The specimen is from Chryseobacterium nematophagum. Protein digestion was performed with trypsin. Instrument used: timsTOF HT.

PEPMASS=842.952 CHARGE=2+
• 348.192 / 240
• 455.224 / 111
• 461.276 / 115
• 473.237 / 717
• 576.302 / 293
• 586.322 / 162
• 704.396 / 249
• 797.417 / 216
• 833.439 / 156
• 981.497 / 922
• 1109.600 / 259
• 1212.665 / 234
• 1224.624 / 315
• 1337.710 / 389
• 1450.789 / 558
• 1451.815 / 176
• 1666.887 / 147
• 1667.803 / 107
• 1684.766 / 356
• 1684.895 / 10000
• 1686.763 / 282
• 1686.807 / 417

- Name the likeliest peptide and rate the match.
  YAILDKPSPNLPNDK [near certain]

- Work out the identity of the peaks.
  y4 at 473.237, y5 at 586.322, y7 at 797.417, y9 at 981.497, y10 at 1109.600, y11 at 1224.624, y12 at 1337.710, y13 at 1450.789, b3 at 348.192, b4 at 461.276, b5 at 576.302, b6 at 704.396, b11 at 1212.665, y4-H2O at 455.224, prec at 1684.895

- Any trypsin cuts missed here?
  Missed sites: 0.

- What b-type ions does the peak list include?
  b3, b4, b5, b6 and b11.

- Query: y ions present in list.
  y4, y5, y7, y9, y10, y11, y12 and y13.

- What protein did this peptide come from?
  DUF1343 domain-containing protein (D1631_07845, A0A3M7TJN6), residues 239 to 253 (shared; other genes: 1).